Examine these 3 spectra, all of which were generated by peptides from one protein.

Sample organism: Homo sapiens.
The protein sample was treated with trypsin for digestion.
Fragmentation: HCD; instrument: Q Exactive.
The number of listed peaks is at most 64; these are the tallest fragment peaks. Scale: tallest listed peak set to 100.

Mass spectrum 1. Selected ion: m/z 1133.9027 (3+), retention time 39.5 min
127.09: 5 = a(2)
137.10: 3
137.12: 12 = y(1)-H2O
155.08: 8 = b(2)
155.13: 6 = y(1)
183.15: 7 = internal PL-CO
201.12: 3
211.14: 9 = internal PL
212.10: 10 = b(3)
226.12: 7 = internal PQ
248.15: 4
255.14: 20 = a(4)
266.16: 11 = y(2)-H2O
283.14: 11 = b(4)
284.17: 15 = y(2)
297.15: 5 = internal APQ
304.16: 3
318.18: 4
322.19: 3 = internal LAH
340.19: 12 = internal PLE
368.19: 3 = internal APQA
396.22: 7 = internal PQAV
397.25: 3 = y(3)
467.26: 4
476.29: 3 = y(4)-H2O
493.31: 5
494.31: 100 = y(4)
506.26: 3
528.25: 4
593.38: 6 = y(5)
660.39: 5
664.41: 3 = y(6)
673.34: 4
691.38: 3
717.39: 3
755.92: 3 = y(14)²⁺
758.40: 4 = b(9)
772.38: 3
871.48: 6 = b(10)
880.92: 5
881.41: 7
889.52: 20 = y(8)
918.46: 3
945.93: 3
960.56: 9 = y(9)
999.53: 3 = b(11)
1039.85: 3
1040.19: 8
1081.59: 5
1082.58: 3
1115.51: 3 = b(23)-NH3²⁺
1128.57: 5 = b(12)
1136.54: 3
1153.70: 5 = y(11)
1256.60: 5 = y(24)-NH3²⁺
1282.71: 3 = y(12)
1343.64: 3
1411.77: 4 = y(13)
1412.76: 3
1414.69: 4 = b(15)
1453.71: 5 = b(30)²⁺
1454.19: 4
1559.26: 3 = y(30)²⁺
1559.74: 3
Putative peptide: GPGAPGLAHLQESQAGSDTDVEEGK[Label:13C(6)15N(2)]APQAVPLEK[Label:13C(6)15N(2)]
Probability correct: 0.99
Other possibilities: none in contention

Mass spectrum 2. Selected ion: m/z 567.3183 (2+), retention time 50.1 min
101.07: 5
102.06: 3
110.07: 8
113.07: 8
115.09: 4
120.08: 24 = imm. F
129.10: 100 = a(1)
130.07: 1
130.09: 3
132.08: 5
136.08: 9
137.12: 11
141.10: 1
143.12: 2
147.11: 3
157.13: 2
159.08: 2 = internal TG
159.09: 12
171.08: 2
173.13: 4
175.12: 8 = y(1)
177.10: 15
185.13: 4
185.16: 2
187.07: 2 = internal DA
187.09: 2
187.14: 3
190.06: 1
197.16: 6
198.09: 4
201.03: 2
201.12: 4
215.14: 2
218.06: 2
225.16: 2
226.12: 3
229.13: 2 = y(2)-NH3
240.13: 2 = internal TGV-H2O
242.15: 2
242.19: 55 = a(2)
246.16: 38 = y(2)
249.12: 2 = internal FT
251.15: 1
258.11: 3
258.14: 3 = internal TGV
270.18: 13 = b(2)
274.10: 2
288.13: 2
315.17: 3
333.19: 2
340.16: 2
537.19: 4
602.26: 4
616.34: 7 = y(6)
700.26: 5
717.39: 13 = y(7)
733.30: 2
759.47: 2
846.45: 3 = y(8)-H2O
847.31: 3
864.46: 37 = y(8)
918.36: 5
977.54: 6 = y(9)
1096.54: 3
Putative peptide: [Carbamidomethyl]-VLFTGVVDAR
Probability correct: 0.85
Other possibilities: none in contention

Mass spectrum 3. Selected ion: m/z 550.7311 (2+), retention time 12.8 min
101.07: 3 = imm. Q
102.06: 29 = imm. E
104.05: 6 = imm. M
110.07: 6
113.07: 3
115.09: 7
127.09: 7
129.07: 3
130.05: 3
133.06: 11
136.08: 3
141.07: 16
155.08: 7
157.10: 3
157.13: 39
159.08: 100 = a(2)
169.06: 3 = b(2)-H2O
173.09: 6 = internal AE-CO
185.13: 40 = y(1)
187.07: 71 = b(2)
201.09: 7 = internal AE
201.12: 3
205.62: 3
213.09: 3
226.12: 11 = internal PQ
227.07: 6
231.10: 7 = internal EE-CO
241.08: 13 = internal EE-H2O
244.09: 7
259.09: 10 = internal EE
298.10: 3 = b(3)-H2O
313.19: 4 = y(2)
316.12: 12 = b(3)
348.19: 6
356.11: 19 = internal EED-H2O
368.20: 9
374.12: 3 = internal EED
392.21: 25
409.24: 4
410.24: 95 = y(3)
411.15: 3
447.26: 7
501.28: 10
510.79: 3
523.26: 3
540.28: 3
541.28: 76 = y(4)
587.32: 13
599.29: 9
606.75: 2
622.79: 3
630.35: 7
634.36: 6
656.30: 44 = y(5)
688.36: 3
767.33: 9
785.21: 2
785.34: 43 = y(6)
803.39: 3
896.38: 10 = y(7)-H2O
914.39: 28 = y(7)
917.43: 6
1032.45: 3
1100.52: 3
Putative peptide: DAEEDMPQR[Label:13C(6)15N(4)]
Probability correct: 0.99
Other possibilities: none in contention

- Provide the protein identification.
  Mediator of DNA damage checkpoint protein 1 (MDC1, Q14676).